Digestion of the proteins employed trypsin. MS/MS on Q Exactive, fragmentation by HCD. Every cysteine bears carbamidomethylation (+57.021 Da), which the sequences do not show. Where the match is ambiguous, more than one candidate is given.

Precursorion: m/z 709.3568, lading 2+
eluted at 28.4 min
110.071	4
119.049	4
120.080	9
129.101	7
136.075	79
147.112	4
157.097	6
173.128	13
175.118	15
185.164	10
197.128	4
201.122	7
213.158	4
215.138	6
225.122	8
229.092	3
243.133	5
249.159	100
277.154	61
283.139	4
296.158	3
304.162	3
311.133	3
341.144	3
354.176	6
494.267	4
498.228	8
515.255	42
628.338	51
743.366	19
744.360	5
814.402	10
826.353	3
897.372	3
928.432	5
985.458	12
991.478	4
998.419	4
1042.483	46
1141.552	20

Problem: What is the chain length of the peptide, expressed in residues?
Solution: 13 amino acid residues.

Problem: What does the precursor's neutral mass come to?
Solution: 1416.699 Da = 2 × (m/z − 1.00728).

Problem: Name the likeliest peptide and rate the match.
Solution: {"YLVGGNADLPNER": "confident"}

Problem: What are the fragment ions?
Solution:
* 175.12 = y1
* 304.16 = y2
* 515.26 = y4
* 628.34 = y5
* 743.37 = y6
* 814.40 = y7
* 985.46 = y9
* 1042.48 = y10
* 1141.55 = y11
* 277.15 = b2
* 498.23 = y4-NH3
* 249.16 = a2
* 129.10 = VG-CO internal
* 157.10 = VG internal
* 185.16 = LV-CO internal
* 213.16 = LV internal
* 229.09 = GGN internal
* 341.14 = PNE internal
* 136.08 = imm Y